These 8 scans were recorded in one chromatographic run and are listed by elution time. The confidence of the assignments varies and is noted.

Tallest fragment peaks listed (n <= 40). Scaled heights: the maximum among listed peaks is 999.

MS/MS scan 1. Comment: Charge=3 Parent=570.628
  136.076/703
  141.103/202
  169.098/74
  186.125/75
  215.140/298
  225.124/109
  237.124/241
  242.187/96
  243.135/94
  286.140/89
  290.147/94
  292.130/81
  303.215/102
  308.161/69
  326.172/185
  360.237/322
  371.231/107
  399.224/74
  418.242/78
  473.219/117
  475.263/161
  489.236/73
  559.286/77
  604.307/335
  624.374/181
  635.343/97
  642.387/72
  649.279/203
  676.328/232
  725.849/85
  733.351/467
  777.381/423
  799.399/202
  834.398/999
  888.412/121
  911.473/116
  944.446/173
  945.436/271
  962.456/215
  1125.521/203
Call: IKELTYQTEEDRK(+57.02)
Probability correct: 0.45
Other possibilities: IKELTYQTEE(+57.02)DRK (0.20); IKELTYQTEED(+57.02)RK (0.10); another sequence or form (0.25)
Localization is not certain.
What each peak is (best match):
- 136.076: immonium Y
- 186.125: y1-H2O
- 215.140: internal LT
- 225.124: internal EL-H2O
- 242.187: b2
- 243.135: internal EL
- 292.130: internal YQ
- 360.237: y2
- 371.231: b3
- 473.219: y7-NH3^2
- 475.263: y3
- 604.307: y4
- 725.849: y11-H2O^2
- 733.351: y5
- 834.398: y6
- 944.446: y7-H2O
- 945.436: y7-NH3
- 962.456: y7
- 1125.521: y8

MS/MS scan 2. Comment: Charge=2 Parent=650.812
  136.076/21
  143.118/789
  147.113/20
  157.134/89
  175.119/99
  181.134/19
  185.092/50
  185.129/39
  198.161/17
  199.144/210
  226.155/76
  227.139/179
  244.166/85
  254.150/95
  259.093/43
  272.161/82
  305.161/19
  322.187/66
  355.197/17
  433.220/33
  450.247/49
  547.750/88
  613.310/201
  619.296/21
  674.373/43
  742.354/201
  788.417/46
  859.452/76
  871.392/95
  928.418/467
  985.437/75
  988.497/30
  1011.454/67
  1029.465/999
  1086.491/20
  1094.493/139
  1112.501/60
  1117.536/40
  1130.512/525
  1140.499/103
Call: no reliable match

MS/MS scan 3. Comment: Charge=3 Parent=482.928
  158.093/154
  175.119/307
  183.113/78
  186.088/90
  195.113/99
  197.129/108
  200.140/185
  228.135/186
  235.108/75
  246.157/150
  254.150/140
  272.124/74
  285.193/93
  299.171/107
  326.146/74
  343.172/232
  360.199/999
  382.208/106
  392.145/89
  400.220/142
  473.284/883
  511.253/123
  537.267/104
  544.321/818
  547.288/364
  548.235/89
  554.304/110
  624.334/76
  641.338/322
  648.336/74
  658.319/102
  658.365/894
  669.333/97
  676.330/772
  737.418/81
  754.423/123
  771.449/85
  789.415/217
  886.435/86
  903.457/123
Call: K(+27.99)KDFELNALNAR
Probability correct: 0.45
Other possibilities: KK(+27.99)DFELNALNAR (0.45)
Localization is not certain.
Protein match: Myosin-7 (Myh7, Q91Z83); Protein positions: 1082-1093
What each peak is (best match):
- 158.093: y1-NH3
- 175.119: y1
- 186.088: internal NA
- 200.140: internal LN-CO
- 228.135: internal LN
- 246.157: y2
- 285.193: b2
- 299.171: internal LNA
- 343.172: y3-NH3
- 360.199: y3
- 382.208: b3-H2O
- 392.145: internal DFE
- 400.220: b3
- 473.284: y4
- 544.321: y5
- 547.288: b4
- 641.338: y6-NH3
- 648.336: a5
- 658.319: b5-H2O
- 658.365: y6
- 676.330: b5
- 754.423: y7-NH3
- 771.449: y7
- 789.415: b6
- 886.435: b7-NH3
- 903.457: b7

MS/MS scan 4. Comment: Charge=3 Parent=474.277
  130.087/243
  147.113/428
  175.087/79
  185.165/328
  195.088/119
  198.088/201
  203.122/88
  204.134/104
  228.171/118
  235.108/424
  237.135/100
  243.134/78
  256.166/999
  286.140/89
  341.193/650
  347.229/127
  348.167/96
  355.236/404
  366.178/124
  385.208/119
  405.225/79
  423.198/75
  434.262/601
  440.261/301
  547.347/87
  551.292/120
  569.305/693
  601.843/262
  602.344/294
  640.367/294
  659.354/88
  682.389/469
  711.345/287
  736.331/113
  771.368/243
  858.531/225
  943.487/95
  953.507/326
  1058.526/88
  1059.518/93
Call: (+27.99)-VKVLGDVIEVHGK
Probability correct: 0.65
Other possibilities: VK(+27.99)VLGDVIEVHGK (0.25)
Localization is not certain.
Protein match: Alpha-crystallin B chain (Cryab, P23927); Protein positions: 91-103
What each peak is (best match):
- 130.087: y1-NH3
- 147.113: y1
- 195.088: internal HG
- 204.134: y2
- 228.171: a2
- 237.135: internal VH
- 243.134: internal IE
- 256.166: b2
- 286.140: internal LGD
- 341.193: y3
- 348.167: internal EVH-H2O
- 355.236: b3
- 366.178: internal EVH
- 385.208: internal VLGD
- 423.198: internal EVHG
- 440.261: y4
- 551.292: y5-H2O
- 569.305: y5
- 640.367: b6
- 682.389: y6
- 953.507: y9

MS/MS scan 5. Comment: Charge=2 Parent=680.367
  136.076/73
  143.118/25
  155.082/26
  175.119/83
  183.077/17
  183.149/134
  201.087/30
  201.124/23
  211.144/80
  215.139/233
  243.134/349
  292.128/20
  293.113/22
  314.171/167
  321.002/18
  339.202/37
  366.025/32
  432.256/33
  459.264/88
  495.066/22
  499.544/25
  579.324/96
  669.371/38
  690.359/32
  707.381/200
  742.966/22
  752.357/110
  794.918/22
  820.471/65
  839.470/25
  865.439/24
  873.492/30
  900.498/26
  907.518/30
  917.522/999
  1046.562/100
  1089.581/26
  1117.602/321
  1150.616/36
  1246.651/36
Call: IEAEPIQFTK(+27.99)R
Probability correct: 0.85
Other possibilities: another sequence or form (0.15)
PTMs: formylation on K10; Molecular formula: C61H98N16O19; Protein match: Titin (Ttn, A2ASS6); Protein positions: 9717-9727; Stretches of unproven order: T9-K10
What each peak is:
- 175.119: y1
- 183.077: internal EA-H2O
- 183.149: internal PI-CO
- 201.087: internal EA
- 211.144: internal PI
- 215.139: a2
- 243.134: b2
- 314.171: b3
- 339.202: internal PIQ
- 432.256: y3
- 459.264: y7^2
- 579.324: y4
- 690.359: y5-NH3
- 707.381: y5
- 820.471: y6
- 900.498: y7-NH3
- 917.522: y7
- 1046.562: y8
- 1117.602: y9
- 1246.651: y10

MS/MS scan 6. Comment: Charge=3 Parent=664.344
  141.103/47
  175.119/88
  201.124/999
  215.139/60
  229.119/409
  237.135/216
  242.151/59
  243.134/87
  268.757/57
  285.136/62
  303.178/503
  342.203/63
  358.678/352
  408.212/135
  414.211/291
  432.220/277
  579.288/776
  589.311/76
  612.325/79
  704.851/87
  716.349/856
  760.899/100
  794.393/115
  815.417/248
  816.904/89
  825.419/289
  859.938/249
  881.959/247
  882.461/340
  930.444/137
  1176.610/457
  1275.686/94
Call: DLLELQTLIDVHFEQR, carrying a sodium ion in place of a proton (+21.982 Da) at an undetermined site
Probability correct: 0.90
Protein match: Troponin T, slow skeletal muscle (Tnnt1, O88346); Protein positions: 74-89
What each peak is:
- 175.119: y1
- 201.124: a2
- 215.139: internal TL
- 229.119: b2
- 237.135: internal VH
- 242.151: internal LQ
- 285.136: internal HF
- 303.178: y2
- 342.203: b3
- 358.678: y5^2
- 408.212: y6^2
- 414.211: y3-H2O
- 432.220: y3
- 579.288: y4
- 716.349: y5
- 815.417: y6
- 816.904: y13-NH3^2
- 825.419: y13^2
- 881.959: y14^2
- 882.461: y14^2 M+1
- 930.444: y7
- 1176.610: b10
- 1275.686: b11

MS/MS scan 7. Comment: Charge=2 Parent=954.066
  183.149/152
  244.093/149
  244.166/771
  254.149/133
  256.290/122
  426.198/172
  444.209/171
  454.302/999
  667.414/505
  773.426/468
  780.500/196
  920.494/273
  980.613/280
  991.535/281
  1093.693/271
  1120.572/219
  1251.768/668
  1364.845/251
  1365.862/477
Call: AGDSIVLSAISILGK(+27.99)PLPK
Probability correct: 0.90
PTMs: formylation on K15; Molecular formula: C87H151N21O26; Protein match: Titin (Ttn, A2ASS6); Protein positions: 22181-22199; Stretches of unproven order: A1-D3, S4-I5, S8-A9, S11-I12, G14-K15, P16-L17, P18-K19
What each peak is:
- 244.093: b3
- 244.166: y2
- 254.149: internal K(+27.99)P
- 426.198: b5-H2O
- 444.209: b5
- 454.302: y4
- 667.414: y6
- 780.500: y7
- 980.613: y9
- 1093.693: y10
- 1251.768: y12
- 1364.845: y13

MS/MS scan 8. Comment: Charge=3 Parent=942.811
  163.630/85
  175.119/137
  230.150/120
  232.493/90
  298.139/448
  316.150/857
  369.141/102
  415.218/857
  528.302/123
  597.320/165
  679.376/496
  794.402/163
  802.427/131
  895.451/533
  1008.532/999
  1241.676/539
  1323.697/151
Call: (+27.99)-TSVVLSWTKPDFDGGSIITDYLVER
Probability correct: 0.40
Other possibilities: another sequence or form (0.60)
What each peak is:
- 175.119: y1
- 230.150: internal TK
- 298.139: b3-H2O
- 316.150: b3
- 415.218: b4
- 528.302: b5
- 597.320: b6-H2O
- 679.376: y5
- 794.402: y6
- 895.451: y7
- 1008.532: y8

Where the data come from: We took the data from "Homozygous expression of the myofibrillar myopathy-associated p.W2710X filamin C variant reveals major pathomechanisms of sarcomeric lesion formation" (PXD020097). Sample from Mus musculus. The study examines homozygous knock-in mice carrying the myofibrillar myopathy-associated filamin C p.W2711X truncation to uncover mechanisms of sarcomeric lesion formation. Type I and type II fibers were laser-microdissected from soleus muscle of homozygous and wild-type mice and compared by label-free spectral-counting proteomics. Recorded for this sample: material: soleus muscle fiber sarcoplasm, laser-microdissected; extract: tryptic digest. Digestion protease: trypsin. Acquired on Q Exactive.